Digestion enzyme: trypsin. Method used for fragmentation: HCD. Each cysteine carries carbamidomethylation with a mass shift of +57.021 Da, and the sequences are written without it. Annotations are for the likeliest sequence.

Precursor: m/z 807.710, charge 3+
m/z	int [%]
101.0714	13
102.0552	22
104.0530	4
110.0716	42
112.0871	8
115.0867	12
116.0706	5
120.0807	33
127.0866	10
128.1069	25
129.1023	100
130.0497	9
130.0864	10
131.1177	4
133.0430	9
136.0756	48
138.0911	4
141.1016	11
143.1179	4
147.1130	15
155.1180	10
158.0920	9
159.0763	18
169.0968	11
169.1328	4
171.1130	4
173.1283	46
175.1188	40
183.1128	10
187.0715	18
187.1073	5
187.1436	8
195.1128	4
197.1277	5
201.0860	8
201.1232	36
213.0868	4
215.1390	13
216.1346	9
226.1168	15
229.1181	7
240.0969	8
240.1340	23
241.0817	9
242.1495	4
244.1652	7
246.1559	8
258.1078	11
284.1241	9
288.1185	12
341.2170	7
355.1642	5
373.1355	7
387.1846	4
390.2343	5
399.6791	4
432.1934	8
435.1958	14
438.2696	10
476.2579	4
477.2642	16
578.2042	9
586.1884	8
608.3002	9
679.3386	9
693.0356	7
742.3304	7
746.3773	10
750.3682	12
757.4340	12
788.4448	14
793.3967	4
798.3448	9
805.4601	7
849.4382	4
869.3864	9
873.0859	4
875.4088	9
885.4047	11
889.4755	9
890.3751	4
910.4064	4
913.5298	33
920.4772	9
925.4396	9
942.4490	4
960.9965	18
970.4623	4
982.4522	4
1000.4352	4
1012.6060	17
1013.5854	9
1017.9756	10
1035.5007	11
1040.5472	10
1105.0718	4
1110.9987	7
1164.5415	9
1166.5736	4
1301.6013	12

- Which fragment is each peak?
  147.11,y1 +K
390.23,y3 +KD
477.26,y4 +S
608.30,y5 +M
679.34,y6 +A
750.37,y7 +A
849.44,y8 +V
920.48,y9 +A
1035.50,y10 +D
1164.54,y11 +E
1301.60,y12 +H
875.41,y16 2+
982.45,y18 2+ +DV
1017.98,y19 2+ +A
1111.00,y21 2+ +GE
201.12,b2 +VT
387.18,b4 +GE
129.10,y1-H2O
130.09,y1-NH3
187.11,y3-NH3 2+
183.11,b2-H2O
240.13,b3-H2O
742.33,b14-H2O 2+
173.13,a2
240.10,int(GEA-H2O)
242.15,int(AVA)
258.11,int(GEA)
288.12,int(TGE)
373.14,int(GEAD)
102.06,E immonium
104.05,M immonium
110.07,H immonium
120.08,F immonium

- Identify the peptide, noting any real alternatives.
  VTGEADVEFATHEDAVAAMSKDK (secure, 98%)

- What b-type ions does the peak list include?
  b2 and b4.

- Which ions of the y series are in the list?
  y1, y3, y4, y5, y6, y7, y8, y9, y10, y11, y12, y16, y18, y19 and y21.

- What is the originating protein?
  Heterogeneous nuclear ribonucleoprotein H (HNRNPH1, P31943), residues 327 to 349.

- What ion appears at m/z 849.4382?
  It is y8 at m/z 849.4382: the last 8 residues (VAAMSKDK), charge 1+.